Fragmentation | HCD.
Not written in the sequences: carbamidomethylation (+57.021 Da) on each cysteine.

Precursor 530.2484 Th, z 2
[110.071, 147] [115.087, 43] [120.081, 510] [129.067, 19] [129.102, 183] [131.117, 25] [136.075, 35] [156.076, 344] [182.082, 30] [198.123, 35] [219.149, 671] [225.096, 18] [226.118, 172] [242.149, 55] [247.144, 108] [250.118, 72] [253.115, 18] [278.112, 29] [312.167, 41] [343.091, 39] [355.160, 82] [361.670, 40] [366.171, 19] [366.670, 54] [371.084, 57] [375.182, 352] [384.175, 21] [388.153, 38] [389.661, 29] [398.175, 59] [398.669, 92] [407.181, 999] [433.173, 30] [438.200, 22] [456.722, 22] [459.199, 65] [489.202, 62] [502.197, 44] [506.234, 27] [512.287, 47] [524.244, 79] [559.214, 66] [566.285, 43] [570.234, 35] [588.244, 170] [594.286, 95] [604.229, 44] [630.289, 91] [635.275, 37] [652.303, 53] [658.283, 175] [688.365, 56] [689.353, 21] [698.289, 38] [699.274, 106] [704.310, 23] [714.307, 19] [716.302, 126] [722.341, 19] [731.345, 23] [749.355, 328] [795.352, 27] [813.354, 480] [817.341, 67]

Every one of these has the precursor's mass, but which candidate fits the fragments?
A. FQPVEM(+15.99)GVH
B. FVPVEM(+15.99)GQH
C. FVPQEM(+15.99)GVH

Candidate C. b and y ion matches: 5 for A, 6 for B and 8 for C.

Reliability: almost certain, 99%
Ion assignments: 156.08 [y(1) +H], 312.17 [y(3) +GV], 459.20 [y(4) +M(+15.99)], 588.24 [y(5) +E], 716.30 [y(6) +Q], 813.35 [y(7) +P], 407.18 [y(7)(2+)], 247.14 [b(2) +FV], 524.24 [y(5)-64], 570.23 [y(5)-18], 652.30 [y(6)-64], 698.29 [y(6)-18], 699.27 [y(6)-17], 749.36 [y(7)-64], 795.35 [y(7)-18], 375.18 [y(7)-64(2+)], 398.18 [y(7)-18(2+)], 398.67 [y(7)-17(2+)], 219.15 [a(2)], 198.12 [int PQ-28], 226.12 [int PQ], 355.16 [int PQE], 433.17 [int EM(+15.99)GV], 502.20 [int PQEM(+15.99)], 559.21 [int PQEM(+15.99)G], 658.28 [int PQEM(+15.99)GV], 110.07 [imm(H)], 120.08 [imm(F)]